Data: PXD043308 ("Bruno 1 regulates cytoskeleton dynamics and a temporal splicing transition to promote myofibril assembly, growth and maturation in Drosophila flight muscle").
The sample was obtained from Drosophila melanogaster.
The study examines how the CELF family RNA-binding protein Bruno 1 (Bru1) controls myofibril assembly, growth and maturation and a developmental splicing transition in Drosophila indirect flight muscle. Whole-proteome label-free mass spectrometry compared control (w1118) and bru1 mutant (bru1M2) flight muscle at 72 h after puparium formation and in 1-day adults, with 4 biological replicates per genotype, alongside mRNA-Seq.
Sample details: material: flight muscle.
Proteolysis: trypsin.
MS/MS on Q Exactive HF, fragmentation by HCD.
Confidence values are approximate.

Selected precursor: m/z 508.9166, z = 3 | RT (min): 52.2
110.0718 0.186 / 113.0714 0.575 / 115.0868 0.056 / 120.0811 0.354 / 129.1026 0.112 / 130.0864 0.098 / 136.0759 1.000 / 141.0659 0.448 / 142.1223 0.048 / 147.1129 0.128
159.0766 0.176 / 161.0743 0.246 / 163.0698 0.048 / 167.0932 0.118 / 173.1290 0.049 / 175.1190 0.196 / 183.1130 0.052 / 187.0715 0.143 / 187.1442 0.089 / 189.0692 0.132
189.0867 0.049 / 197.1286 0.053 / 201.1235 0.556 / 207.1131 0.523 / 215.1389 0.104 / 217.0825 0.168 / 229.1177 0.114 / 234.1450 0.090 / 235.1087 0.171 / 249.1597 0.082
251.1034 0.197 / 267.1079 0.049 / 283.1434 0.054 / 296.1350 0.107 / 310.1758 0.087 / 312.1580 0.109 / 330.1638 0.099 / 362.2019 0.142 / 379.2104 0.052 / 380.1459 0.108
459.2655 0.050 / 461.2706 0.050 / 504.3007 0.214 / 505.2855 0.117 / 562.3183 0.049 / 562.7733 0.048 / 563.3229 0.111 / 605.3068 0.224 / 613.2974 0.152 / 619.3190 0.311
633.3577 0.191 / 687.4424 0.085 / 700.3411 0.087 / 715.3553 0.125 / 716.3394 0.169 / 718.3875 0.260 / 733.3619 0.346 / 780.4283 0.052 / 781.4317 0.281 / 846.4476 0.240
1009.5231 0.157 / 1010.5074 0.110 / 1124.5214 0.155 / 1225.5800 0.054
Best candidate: ADLTDYIQTH(+57.02)YK, 0.75
Precursor neutral mass: 1523.728 Da
Ion assignments:
- y1, 147.11
- y2, 310.18
- y4, 605.31
- y5, 733.36
- y6, 846.45
- y7, 1009.52
- y8²⁺, 562.77
- y9, 1225.58
- y9²⁺, 613.30
- b2, 187.07
- y1-H2O, 129.10
- y1-NH3, 130.09
- y5-H2O, 715.36
- y5-NH3, 716.34
- a2, 159.08
- int. DLT-H2O, 312.16
- int. DLT, 330.16
- int. TDY, 380.15
- H immonium, 110.07
- Y immonium, 136.08